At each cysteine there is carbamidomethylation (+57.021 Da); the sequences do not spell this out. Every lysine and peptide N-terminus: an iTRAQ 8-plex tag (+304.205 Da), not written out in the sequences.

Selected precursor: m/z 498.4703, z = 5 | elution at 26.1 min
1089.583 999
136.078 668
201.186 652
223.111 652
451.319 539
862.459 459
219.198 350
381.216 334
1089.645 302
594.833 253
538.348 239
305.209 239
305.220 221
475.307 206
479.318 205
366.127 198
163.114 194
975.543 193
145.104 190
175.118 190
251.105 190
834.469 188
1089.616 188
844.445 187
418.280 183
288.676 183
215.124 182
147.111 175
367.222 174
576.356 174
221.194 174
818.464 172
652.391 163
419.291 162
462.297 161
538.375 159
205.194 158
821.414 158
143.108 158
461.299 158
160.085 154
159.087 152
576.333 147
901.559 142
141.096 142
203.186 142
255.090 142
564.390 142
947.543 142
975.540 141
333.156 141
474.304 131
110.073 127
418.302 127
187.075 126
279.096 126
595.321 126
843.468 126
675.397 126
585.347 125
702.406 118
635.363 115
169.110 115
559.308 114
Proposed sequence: RN[Deamidated]GQTLNVLVSYDANSK
Probability: 70%
Alternative assignments: R[Deamidated]NGQTLNVLVSYDANSK, probability 20%
The peaks do not settle the modification site.
Precursor neutral mass: 2487.315 Da
Identified fragments (best match): {"136.078": "Imm-Y", "288.676": "b2++", "305.209": "whole tag", "366.127": "internal SYD", "381.216": "b4++", "451.319": "y1", "538.348": "y2", "559.308": "b2-NH3", "576.333": "b2", "594.833": "b8++", "635.363": "y3-NH3", "652.391": "y3", "834.469": "a5", "844.445": "b5-H2O", "862.459": "b5", "975.543": "b6", "1089.583": "b7"}

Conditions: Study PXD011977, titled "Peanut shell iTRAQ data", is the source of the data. Source organism: Arachis hypogaea. The sample: run type: fraction series; material: shell; extract: high-pH reversed-phase peptide fraction; itraq channels: mixed treatment conditions. The digesting enzyme was trypsin. Which instrument? TripleTOF 5600.